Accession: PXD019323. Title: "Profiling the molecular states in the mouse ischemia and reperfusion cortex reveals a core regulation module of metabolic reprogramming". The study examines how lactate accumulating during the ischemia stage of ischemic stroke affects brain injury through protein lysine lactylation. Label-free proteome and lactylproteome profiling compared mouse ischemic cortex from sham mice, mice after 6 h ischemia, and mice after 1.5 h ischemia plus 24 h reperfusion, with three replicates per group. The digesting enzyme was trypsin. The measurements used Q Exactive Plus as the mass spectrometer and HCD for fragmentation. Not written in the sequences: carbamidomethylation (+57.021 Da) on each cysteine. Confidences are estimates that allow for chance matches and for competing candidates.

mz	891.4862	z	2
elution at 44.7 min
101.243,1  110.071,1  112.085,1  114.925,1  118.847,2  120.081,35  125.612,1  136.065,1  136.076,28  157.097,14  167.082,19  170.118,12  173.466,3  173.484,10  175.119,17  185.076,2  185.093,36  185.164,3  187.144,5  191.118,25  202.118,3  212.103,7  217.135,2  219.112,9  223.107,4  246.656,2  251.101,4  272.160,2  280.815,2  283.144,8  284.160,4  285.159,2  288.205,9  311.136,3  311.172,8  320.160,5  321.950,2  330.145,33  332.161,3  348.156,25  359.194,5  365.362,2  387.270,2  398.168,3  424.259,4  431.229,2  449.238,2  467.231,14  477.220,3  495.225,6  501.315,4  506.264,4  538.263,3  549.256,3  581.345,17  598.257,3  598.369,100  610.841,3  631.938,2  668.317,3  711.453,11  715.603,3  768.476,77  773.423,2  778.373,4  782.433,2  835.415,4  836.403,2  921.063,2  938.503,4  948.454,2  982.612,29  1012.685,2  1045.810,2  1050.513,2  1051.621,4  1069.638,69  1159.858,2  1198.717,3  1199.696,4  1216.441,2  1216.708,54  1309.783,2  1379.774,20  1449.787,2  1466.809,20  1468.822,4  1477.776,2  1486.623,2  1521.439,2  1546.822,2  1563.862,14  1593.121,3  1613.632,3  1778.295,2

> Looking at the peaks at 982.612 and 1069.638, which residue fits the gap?
The gap equals 87.026 and corresponds to serine (S), which has a residue mass of 87.032.

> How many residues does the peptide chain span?
Number of residues: 15.

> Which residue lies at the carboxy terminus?
Arginine (R)

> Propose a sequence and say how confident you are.
AFPSYFSK[hydroxyisobutyryl]GIPNVLR
Reliability: 90%

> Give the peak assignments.
120.081: F immonium; 136.076: Y immonium; 157.097: internal PS-CO; 167.082: internal PS-H2O; 175.119: y1; 185.093: internal PS; 191.118: a2; 212.103: internal PN; 219.112: b2; 223.107: internal SY-CO; 251.101: internal SY; 272.160: internal K[hydroxyisobutyryl]G; 288.205: y2; 311.172: internal PNV; 330.145: internal PSY-H2O; 332.161: internal FPS; 348.156: internal PSY; 359.194: internal SK[hydroxyisobutyryl]G; 387.270: y3; 424.259: internal IPNV; 431.229: internal FSK[hydroxyisobutyryl]-H2O; 449.238: internal FSK[hydroxyisobutyryl]; 495.225: internal FPSY; 501.315: y4; 506.264: internal FSK[hydroxyisobutyryl]G; 581.345: y5-NH3; 598.369: y5; 711.453: y6; 768.476: y7; 773.423: y13-H2O^2; 782.433: y13^2; 982.612: y8; 1051.621: y9-H2O; 1069.638: y9; 1216.708: y10; 1379.774: y11; 1449.787: y12-NH3; 1466.809: y12; 1546.822: y13-NH3; 1563.862: y13

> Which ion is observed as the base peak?
Ion y5 is the peak at m/z 598.369: the last 5 residues (PNVLR), charge 1+.